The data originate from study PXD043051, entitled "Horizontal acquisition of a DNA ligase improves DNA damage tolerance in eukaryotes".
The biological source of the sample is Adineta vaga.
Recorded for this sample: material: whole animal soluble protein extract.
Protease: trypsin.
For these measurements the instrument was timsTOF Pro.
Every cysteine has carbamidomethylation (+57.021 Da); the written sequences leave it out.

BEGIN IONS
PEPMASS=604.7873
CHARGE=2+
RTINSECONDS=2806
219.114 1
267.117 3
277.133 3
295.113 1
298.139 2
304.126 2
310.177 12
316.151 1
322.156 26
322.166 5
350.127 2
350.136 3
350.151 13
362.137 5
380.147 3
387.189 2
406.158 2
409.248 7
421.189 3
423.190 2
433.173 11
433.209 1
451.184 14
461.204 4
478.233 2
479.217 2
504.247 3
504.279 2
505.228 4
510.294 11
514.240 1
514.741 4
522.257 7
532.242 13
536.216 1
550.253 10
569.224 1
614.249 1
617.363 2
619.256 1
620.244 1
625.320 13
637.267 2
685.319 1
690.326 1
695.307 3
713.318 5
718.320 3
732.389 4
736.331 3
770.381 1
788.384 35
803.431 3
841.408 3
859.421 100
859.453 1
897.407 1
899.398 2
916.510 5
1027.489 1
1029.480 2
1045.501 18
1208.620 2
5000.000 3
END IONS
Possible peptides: {"YWAYDTVYK": "high, 99%"}
Chemical formula: C60H77N11O16 | Monoisotopic mass: 1207.5550 Da | Bond coverage: 7 of 8 | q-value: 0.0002 | Observed mass: 1207.560 Da
Matched peaks: DTV-H2O internal 298.14, y2 310.18, DTV internal 316.15, a2 322.16, AYD internal 350.14, b2 350.15, YDT-H2O internal 362.14, YDT internal 380.15, y3 409.25, b3 421.19, AYDT internal 451.18, YDTV internal 479.22, y4 510.29, y8-NH3++ 514.74, WAYD internal 536.22, y5 625.32, y6-H2O 770.38, y6 788.38, y7-H2O 841.41, y7 859.42, b7 899.40, y8-H2O 1027.49, y8 1045.50